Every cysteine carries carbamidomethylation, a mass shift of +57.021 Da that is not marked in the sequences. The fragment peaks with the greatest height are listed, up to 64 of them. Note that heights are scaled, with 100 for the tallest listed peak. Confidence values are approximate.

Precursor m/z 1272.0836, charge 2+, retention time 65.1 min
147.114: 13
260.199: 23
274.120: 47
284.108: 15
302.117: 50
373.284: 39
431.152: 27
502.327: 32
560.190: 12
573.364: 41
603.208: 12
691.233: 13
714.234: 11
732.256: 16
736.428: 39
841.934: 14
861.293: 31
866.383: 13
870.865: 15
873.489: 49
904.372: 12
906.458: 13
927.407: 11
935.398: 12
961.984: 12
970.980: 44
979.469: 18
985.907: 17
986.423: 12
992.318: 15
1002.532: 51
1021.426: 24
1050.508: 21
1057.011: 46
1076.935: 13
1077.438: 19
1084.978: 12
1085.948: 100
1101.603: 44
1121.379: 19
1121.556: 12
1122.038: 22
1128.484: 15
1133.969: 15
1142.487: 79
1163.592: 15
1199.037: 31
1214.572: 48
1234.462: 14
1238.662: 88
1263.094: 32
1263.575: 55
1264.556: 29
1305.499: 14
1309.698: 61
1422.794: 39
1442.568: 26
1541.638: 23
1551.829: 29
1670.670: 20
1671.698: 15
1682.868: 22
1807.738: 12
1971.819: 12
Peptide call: DWEGDEEMELAHVEHYAELLK
Confidence in the match: 0.99
Modified residues: none
Elemental formula: C112H163N27O39S
Precursor error: +8.0 ppm
Protein: Putative protein PTGES3L (PTGES3L, E9PB15)
Position in protein: 119-139
Taxon: Homo sapiens
Neutral mass: 2542.153 Da
Order taken from the database: G4-D5
Fragment annotation:
147.114: 13 y1
260.199: 23 y2
274.120: 47 a2
284.108: 15 b2-H2O
302.117: 50 b2
373.284: 39 y3
431.152: 27 ?
502.327: 32 y4
560.190: 12 ?
573.364: 41 y5
603.208: 12 b5
691.233: 13 ?
714.234: 11 b6-H2O
732.256: 16 b6
736.428: 39 y6
841.934: 14 y14^2
861.293: 31 b7
866.383: 13 ?
870.865: 15 ?
873.489: 49 y7
904.372: 12 b15^2
906.458: 13 y15^2
927.407: 11 ?
935.398: 12 ?
961.984: 12 y16-H2O^2
970.980: 44 y16^2
979.469: 18 ?
985.907: 17 b16^2
986.423: 12 ?
992.318: 15 ?
1002.532: 51 y8
1021.426: 24 b17^2
1050.508: 21 ?
1057.011: 46 y18^2
1076.935: 13 b18-H2O^2
1077.438: 19 b18-H2O^2 iso1
1084.978: 12 ?
1085.948: 100 b18^2
1101.603: 44 y9
1121.379: 19 b9
1121.556: 12 ?
1122.038: 22 ?
1128.484: 15 ?
1133.969: 15 ?
1142.487: 79 b19^2
1163.592: 15 ?
1199.037: 31 b20^2
1214.572: 48 y20^2
1234.462: 14 b10
1238.662: 88 y10
1263.094: 32 ?
1263.575: 55 prec-NH3^2
1264.556: 29 ?
1305.499: 14 b11
1309.698: 61 y11
1422.794: 39 y12
1442.568: 26 b12
1541.638: 23 b13
1551.829: 29 y13
1670.670: 20 b14
1671.698: 15 ?
1682.868: 22 y14
1807.738: 12 b15
1971.819: 12 ?

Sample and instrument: Taxon: Homo sapiens. Protease used: trypsin. Frag. method: HCD.